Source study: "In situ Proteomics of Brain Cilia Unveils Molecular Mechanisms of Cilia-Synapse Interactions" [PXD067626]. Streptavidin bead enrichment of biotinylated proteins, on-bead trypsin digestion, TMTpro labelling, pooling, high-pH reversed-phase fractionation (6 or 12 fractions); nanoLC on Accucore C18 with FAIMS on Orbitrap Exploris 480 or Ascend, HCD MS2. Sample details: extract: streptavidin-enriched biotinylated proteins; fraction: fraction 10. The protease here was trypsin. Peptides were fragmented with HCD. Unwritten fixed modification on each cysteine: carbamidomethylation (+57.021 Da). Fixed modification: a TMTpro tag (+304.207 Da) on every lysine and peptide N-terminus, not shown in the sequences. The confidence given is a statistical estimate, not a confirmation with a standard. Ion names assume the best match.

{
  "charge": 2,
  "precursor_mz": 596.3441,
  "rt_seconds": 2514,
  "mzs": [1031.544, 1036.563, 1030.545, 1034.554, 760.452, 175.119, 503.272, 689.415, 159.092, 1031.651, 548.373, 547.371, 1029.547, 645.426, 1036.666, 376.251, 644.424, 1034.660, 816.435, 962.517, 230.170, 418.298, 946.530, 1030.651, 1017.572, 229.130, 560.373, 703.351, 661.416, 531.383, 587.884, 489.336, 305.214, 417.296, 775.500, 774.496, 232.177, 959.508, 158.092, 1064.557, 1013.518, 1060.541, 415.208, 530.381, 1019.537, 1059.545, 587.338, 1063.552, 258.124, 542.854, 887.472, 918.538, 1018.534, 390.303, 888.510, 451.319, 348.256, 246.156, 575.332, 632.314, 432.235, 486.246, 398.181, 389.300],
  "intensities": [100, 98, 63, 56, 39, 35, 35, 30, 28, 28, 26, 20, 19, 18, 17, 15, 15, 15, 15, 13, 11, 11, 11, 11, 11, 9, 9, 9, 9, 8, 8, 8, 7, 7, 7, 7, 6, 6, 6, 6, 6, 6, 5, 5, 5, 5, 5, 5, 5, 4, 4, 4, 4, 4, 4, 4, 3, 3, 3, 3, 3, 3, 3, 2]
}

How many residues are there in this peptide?
The peptide has 8 residues.

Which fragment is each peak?
175.119: y1 +R, 246.156: y2 +A, 432.235: y3 +W, 503.272: y4 +A, 816.435: y7 +EAL, 376.251: b1 +A, 689.415: b4 +EAL, 760.452: b5 +A, 946.530: b6 +W, 1017.572: b7 +A, 158.092: y1-NH3, 229.130: y2-NH3, 415.208: y3-NH3, 486.246: y4-NH3, 348.256: a1, 661.416: a4, 918.538: a6, 587.338: prec-H2O^2, 159.092: imm(W), 305.214: whole tag

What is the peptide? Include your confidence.
AEALAWAR (95%)

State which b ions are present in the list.
b1, b4, b5, b6 and b7.